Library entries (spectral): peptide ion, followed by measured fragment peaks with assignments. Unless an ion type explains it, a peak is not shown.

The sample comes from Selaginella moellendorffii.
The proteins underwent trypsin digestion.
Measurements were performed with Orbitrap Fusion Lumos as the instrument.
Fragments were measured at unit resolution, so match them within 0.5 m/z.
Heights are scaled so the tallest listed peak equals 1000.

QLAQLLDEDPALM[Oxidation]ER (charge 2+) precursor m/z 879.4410
[451.30, 175] y3
[554.42, 84] b5
[650.60, 118] b6-NH3
[667.48, 114] b6
[732.51, 548] y6
[733.66, 273] y6 isotope
[847.63, 625] y7
[870.81, 1000] precursor-H2O++
[911.56, 98] b8
[976.74, 267] y8
[977.83, 151] y8 isotope
[998.61, 76] a9
[1008.76, 152] b9-H2O
[1026.76, 239] b9
[1091.70, 508] y9
[1204.94, 370] y10
Posterior probability: 99%

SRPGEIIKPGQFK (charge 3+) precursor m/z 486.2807
[294.27, 34] y2
[353.09, 91] y6++
[465.72, 123] y8++
[479.50, 117] y4
[527.44, 263] b5
[528.43, 68] b5 isotope
[576.44, 1000] y5
[577.45, 328] y5 isotope
[607.71, 169] y11++
[640.46, 373] b6
[641.45, 178] b6 isotope
[656.26, 180] b12++
[704.55, 230] y6
[705.59, 67] y6 isotope
[753.56, 946] b7
[754.55, 284] b7 isotope
[881.74, 85] b8
[882.61, 33] b8 isotope
Posterior probability: 99%

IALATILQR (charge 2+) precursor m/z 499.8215
[303.37, 88] y2
[369.31, 124] b4
[407.93, 132] y7++
[416.38, 169] y3
[491.13, 1000] precursor-H2O++
[529.46, 118] y4
[565.54, 92] b6-H2O
[583.57, 125] b6
[630.53, 448] y5
[631.59, 106] y5 isotope
[696.65, 65] b7
[701.57, 224] y6
[702.68, 111] y6 isotope
[814.74, 375] y7
[815.77, 96] y7 isotope
[824.75, 133] b8
Posterior probability: 99%

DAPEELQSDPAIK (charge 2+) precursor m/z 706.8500
[428.50, 81] y4
[542.59, 91] b5
[614.19, 1000] y11++
[630.55, 126] y6
[655.41, 94] b6
[698.24, 493] precursor-H2O++
[758.56, 155] y7
[759.54, 77] y7 isotope
[783.56, 145] b7
[870.49, 114] b8
[871.65, 184] y8
[967.61, 53] b9-H2O
[985.46, 126] b9
[1000.68, 71] y9
[1266.89, 156] b12
Posterior probability: 99%

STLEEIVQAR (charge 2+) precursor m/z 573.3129
[246.21, 73] y2
[284.28, 112] b3-H2O
[374.32, 255] y3
[431.30, 89] b4
[473.41, 300] y4
[479.57, 440] y8++
[564.60, 1000] precursor-H2O++
[656.40, 79] b6-NH3
[673.45, 426] b6
[715.54, 259] y6
[772.57, 339] b7
[773.58, 124] b7 isotope
[844.60, 216] y7
[845.72, 106] y7 isotope
[957.72, 218] y8
Posterior probability: 99%